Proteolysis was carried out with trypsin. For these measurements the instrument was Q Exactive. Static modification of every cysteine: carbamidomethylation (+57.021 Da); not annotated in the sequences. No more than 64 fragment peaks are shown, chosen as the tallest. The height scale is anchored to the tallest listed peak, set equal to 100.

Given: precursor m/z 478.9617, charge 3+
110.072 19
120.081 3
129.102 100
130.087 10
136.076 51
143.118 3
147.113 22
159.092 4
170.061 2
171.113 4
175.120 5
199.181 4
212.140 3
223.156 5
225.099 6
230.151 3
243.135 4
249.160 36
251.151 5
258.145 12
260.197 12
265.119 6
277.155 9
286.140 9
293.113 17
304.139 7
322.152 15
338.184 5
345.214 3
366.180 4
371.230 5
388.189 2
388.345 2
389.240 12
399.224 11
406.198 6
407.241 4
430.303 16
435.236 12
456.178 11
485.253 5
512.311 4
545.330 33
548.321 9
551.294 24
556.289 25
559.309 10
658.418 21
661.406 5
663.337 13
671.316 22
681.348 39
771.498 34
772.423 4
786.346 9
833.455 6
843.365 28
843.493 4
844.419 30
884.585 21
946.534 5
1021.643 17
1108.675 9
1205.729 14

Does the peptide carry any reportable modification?
Yes, it has deamidation on N9.

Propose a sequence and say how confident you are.
1. TKPSHIIIN[+0.9840]GLLK, 0.99

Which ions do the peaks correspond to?
147.113: y1, 260.197: y2, 430.303: y4, 545.330: y5, 658.418: y6, 771.498: y7, 884.585: y8, 1021.643: y9, 1108.675: y10, 1205.729: y11, 230.151: b2, 551.294: b5, 129.102: y1-H2O, 130.087: y1-NH3, 212.140: b2-H2O, 286.140: internal IN[+0.9840]G, 304.139: internal PSH-H2O, 322.152: internal PSH, 338.184: internal SHI, 399.224: internal IIN[+0.9840]G, 435.236: internal PSHI, 548.321: internal PSHII, 661.406: internal PSHIII, 110.072: immonium H

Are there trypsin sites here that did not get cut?
None were missed.

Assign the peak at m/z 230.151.
m/z 230.151 is due to b2, that is, the first 2 residues (TK), charge 1+.

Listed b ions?
b2 and b5.